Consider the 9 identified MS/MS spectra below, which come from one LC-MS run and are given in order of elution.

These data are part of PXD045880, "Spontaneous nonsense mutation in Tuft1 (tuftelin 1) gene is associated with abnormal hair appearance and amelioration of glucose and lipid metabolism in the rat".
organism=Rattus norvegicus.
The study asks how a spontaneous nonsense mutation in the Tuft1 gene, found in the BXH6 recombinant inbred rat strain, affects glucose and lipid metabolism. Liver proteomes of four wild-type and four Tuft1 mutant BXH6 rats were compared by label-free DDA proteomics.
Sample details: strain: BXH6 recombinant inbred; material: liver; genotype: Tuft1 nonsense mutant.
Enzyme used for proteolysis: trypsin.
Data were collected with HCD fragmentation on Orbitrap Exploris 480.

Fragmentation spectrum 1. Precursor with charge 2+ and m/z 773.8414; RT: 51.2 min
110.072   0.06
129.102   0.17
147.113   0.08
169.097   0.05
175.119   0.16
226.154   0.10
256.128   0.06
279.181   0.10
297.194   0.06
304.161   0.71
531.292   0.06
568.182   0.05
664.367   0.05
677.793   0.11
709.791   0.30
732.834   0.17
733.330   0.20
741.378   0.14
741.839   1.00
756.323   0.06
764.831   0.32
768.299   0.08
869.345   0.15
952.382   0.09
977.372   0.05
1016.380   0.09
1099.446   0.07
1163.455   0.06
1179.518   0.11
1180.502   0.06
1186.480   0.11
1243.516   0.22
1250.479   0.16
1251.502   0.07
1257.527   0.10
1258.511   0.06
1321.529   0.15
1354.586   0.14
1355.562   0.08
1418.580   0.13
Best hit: KPASFM[Oxidation]TSIC[Methylthio]DER
Probability: 99%
Runners-up: none found
Modifications: oxidation on M6 and methylthio (MMTS) blocking on C10 | Calculated mass: 1545.6626 Da | Mass error: +3.7 ppm | Intensity explained: 77% | Species: Rattus norvegicus | Order not fixed by the main ion series: S8-I9, C10-D11
Fragment matches: {"741.839": "p-CH4SO++", "304.161": "y2", "764.831": "p-H2O++", "709.791": "y12++", "1243.516": "b11", "1250.479": "y10", "175.119": "y1", "1321.529": "y11", "869.345": "y7", "1418.580": "y12", "1179.518": "b11-CH4SO", "677.793": "y12-CH4SO++", "1186.480": "y10-CH4SO", "279.181": "b3-H2O", "226.154": "b2", "1257.527": "y11-CH4SO", "1016.380": "y8", "952.382": "y8-CH4SO", "768.299": "y6", "1099.446": "y9-CH4SO", "297.194": "b3", "1163.455": "y9", "256.128": "internal PAS", "531.292": "b5", "169.097": "internal PA", "568.182": "y4"}

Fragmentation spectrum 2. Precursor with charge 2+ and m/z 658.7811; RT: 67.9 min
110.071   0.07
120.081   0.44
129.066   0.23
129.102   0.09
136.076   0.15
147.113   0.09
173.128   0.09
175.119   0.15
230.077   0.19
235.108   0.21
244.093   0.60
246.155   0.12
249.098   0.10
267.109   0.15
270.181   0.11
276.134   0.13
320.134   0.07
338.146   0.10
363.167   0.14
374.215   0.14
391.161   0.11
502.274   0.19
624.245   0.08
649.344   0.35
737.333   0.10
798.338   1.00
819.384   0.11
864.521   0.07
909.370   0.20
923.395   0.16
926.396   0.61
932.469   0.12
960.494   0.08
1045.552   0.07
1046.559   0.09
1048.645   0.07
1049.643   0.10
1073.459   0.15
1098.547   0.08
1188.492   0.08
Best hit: GADFQC[Methylthio]FQQAR
Probability: 99%
Runners-up: none found
Modifications: methylthio (MMTS) blocking on C6 | Calculated mass: 1315.5438 Da | Mass error: +2.9 ppm | Intensity explained: 65% | Order not fixed by the main ion series: G1-A2
Fragment matches: {"798.338": "y6", "926.396": "y7", "244.093": "b3", "120.081": "F immonium", "649.344": "y5", "129.066": "b2", "909.370": "y7-NH3", "502.274": "y4", "1073.459": "y8", "175.119": "y1", "363.167": "a4", "374.215": "y3", "276.134": "internal FQ", "246.155": "y2", "391.161": "b4", "1188.492": "y9"}

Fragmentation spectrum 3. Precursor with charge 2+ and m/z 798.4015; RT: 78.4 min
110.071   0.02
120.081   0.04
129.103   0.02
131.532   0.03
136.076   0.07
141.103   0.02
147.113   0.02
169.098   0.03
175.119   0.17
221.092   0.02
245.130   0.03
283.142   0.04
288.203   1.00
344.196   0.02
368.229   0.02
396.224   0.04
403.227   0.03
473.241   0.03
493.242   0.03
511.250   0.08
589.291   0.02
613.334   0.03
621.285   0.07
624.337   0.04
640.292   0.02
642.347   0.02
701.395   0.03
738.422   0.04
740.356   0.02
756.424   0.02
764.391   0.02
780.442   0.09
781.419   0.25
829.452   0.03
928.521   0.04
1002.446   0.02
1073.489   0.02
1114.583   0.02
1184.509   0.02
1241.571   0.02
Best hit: FGYGGWVQLQQQGK
Probability: 90%
Runners-up: none found
Modifications: none | Calculated mass: 1594.7892 Da | Mass error: -0.5 ppm | Intensity explained: 10% | Species: Rattus norvegicus | Order not fixed by the main ion series: F1-W6, L9-G13
Fragment matches: {"136.076": "Y immonium", "120.081": "F immonium", "928.521": "y8", "701.395": "y6", "829.452": "y7", "129.103": "y1-H2O", "147.113": "y1"}

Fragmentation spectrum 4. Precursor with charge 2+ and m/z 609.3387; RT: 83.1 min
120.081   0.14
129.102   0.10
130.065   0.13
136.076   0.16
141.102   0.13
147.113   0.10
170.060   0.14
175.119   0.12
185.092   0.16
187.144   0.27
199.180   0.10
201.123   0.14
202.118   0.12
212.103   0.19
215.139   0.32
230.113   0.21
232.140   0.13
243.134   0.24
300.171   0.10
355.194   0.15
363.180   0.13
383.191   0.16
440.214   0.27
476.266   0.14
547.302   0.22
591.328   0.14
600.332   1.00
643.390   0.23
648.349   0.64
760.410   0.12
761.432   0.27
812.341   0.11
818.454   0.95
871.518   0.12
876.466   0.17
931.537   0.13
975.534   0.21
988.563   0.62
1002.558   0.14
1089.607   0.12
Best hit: QTGLGLTALMGR
Probability: 99%
Runners-up: none found
Modifications: none | Calculated mass: 1216.6598 Da | Mass error: +2.5 ppm | Intensity explained: 66% | Species: Rattus norvegicus | Order not fixed by the main ion series: none
Fragment matches: {"600.332": "p-H2O++", "818.454": "y8", "648.349": "y6", "988.563": "y10", "215.139": "internal LT", "440.214": "b5-NH3", "761.432": "y7", "187.144": "internal LT-CO", "547.302": "y5", "230.113": "b2", "212.103": "b2-H2O", "383.191": "b4-NH3", "476.266": "y4", "363.180": "y3", "232.140": "y2", "931.537": "y9", "202.118": "a2", "1089.607": "y11", "175.119": "y1"}

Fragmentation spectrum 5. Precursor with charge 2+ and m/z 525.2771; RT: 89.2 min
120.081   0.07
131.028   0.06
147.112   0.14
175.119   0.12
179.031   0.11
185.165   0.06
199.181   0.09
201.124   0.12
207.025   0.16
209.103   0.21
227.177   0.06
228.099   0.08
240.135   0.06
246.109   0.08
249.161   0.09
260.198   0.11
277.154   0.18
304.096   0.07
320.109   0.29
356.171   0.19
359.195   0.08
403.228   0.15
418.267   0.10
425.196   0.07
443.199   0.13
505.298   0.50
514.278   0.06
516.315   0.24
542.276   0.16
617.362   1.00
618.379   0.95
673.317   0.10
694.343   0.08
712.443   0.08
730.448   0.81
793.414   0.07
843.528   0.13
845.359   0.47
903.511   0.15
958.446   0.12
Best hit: GC[Methylthio]ILTLVER
Probability: 99%
Runners-up: none found
Modifications: methylthio (MMTS) blocking on C2 | Calculated mass: 1048.5409 Da | Mass error: -1.2 ppm | Intensity explained: 39% | Order not fixed by the main ion series: G1-C2, V7-E8
Fragment matches: {"617.362": "y5", "730.448": "y6", "320.109": "b3", "516.315": "y4", "207.025": "b2", "403.228": "y3", "843.528": "y7", "175.119": "y1", "179.031": "a2", "712.443": "y6-H2O"}

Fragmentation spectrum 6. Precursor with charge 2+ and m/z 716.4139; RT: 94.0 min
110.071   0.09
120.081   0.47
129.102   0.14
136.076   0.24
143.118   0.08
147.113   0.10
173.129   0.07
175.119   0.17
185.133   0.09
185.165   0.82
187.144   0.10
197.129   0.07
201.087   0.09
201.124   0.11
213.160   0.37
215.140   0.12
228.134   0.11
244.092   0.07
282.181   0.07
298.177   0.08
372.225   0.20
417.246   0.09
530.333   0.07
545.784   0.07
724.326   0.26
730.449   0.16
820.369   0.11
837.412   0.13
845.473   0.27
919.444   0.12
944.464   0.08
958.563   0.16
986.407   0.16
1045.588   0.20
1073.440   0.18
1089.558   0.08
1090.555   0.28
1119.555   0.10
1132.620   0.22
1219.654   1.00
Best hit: VISSSLDSLILER
Probability: 90%
Runners-up: none found
Modifications: none | Calculated mass: 1430.7981 Da | Mass error: +10.6 ppm | Intensity explained: 51% | Species: Rattus norvegicus | Order not fixed by the main ion series: V1-I2, S8-L9, L11-E12
Fragment matches: {"1219.654": "y11", "185.165": "a2", "213.160": "b2", "845.473": "y7", "1132.620": "y10", "1045.588": "y9", "175.119": "y1", "958.563": "y8", "730.449": "y6", "201.124": "internal IS", "417.246": "y3", "173.129": "internal IS-CO", "530.333": "y4", "282.181": "b3-H2O"}

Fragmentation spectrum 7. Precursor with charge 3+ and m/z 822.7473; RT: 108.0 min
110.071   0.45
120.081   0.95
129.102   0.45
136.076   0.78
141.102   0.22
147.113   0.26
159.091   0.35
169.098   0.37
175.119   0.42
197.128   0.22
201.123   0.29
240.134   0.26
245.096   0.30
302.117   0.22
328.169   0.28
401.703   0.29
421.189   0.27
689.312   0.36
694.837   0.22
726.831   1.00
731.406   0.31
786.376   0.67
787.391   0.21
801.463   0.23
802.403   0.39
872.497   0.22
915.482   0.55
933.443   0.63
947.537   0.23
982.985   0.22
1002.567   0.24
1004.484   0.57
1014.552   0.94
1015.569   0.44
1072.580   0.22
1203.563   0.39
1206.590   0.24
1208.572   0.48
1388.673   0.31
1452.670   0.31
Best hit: EHWVHILVPM[Oxidation]GFAFGYYLDR
Probability: 90%
Runners-up: none found
Modifications: oxidation on M10 | Calculated mass: 2465.1991 Da | Mass error: +8.5 ppm | Intensity explained: 64% | Species: Rattus norvegicus | Order not fixed by the main ion series: E1-H5, P9-M10, G11-F12, G15-D19
Fragment matches: {"726.831": "y12++", "120.081": "F immonium", "1014.552": "b8", "136.076": "Y immonium", "786.376": "y6", "933.443": "y7", "1004.484": "y8", "915.482": "b7", "1208.572": "y10", "110.071": "H immonium", "175.119": "y1", "802.403": "b6", "689.312": "b5", "159.091": "W immonium", "1452.670": "y12", "245.096": "internal PM[Oxidation]", "401.703": "b6++", "197.128": "internal VP", "302.117": "internal PM[Oxidation]G", "694.837": "y12-CH4SO++"}

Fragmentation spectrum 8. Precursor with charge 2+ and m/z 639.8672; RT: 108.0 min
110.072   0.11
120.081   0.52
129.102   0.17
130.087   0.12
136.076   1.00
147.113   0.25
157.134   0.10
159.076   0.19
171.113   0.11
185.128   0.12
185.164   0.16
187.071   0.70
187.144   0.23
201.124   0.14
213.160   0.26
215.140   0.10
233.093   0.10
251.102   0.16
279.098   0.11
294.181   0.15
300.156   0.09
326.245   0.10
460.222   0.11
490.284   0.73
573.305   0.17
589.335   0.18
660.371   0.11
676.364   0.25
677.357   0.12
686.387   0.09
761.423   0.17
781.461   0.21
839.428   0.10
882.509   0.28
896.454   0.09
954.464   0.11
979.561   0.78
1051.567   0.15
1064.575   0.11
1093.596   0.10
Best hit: GELPTFNILFK
Probability: 90%
Runners-up: none found
Modifications: none | Calculated mass: 1277.7020 Da | Mass error: +14.0 ppm | Intensity explained: 52% | Species: Rattus norvegicus | Order not fixed by the main ion series: G1-E2, F6-L9
Fragment matches: {"979.561": "y8", "490.284": "y8++", "187.071": "b2", "120.081": "F immonium", "882.509": "y7", "147.113": "y1", "781.461": "y6", "159.076": "a2", "129.102": "y1-H2O", "573.305": "internal PTFNI", "294.181": "y2", "130.087": "y1-NH3", "460.222": "internal PTFN", "686.387": "internal PTFNIL", "300.156": "b3"}

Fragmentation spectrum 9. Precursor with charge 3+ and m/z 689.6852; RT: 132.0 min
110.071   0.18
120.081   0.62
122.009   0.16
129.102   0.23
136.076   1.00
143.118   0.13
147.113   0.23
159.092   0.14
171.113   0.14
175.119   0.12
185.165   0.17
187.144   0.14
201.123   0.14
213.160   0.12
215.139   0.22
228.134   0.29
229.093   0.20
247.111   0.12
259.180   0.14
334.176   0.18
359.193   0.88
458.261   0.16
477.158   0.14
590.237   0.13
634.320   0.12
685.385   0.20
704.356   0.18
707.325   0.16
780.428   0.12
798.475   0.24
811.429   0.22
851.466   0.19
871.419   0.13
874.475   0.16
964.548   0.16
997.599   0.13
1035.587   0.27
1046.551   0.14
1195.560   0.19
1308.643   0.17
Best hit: ESYDIVISNC[Methylthio]VINLVPDK
Probability: 90%
Runners-up: none found
Modifications: methylthio (MMTS) blocking on C10 | Calculated mass: 2066.0064 Da | Mass error: +13.2 ppm | Intensity explained: 37% | Species: Rattus norvegicus | Order not fixed by the main ion series: E1-V6, I7-V11, N13-L14, P16-D17
Fragment matches: {"136.076": "Y immonium", "359.193": "y3", "798.475": "y7", "129.102": "y1-H2O", "147.113": "y1", "685.385": "y6", "458.261": "y4", "707.325": "b6", "477.158": "b4-H2O"}